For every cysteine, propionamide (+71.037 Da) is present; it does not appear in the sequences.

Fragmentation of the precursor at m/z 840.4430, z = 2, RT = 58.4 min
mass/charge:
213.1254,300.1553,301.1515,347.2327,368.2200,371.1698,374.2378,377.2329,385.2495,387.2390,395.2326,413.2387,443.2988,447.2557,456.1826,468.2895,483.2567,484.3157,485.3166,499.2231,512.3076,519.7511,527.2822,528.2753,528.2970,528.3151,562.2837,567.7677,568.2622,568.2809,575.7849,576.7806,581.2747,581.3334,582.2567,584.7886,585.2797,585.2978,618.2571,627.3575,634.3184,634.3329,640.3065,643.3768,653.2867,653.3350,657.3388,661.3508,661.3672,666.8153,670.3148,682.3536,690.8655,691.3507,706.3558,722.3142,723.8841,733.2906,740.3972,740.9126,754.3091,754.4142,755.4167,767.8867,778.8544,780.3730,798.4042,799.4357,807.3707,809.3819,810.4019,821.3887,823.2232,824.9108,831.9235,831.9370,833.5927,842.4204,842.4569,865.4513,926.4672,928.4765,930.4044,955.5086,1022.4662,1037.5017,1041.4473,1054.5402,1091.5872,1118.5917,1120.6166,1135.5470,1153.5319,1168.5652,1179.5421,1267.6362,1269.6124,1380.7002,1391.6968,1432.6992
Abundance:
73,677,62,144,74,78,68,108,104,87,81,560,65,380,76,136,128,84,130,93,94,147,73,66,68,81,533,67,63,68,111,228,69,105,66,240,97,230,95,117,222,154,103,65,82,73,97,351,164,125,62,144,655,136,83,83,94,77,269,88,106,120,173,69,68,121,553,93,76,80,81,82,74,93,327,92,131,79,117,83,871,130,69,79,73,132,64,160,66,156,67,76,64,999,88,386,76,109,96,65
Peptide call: AEVLVNQGAHVDAQTK - 0.99
Formula: C71H118N22O25
Precursor error: +4.5 ppm
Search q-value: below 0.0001
Species: Homo sapiens
Neutral mass: 1678.871 Da
Cleavage: one end was not made by the enzyme
Fragment annotation:
447.2557	y4
562.2837	y5
661.3508	y6
798.4042	y7
926.4672	y9
1168.5652	y11
584.7886	y11(2+)
1267.6362	y12
634.3184	y12(2+)
690.8655	y13(2+)
740.3972	y14(2+)
300.1553	b3
413.2387	b4
512.3076	b5
754.4142	b7
1118.5917	b11
1037.5017	y10-NH3
575.7849	y11-H2O(2+)
682.3536	y13-NH3(2+)
395.2326	b4-H2O
484.3157	a5
831.9235	prec-NH3(2+)
301.1515	AQT internal
371.1698	NQGA internal

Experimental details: The biological source of the sample is Homo sapiens. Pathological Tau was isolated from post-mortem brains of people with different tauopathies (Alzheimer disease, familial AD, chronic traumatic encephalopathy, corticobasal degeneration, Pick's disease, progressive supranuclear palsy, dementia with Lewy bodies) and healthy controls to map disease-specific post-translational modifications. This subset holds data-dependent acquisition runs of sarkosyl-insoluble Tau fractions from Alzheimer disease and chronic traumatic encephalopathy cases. Recorded for this sample: material: cerebral cortex; clinical group: chronic traumatic encephalopathy; extract: sarkosyl-insoluble fraction. Protease used: trypsin. Source instrument: timsTOF Pro.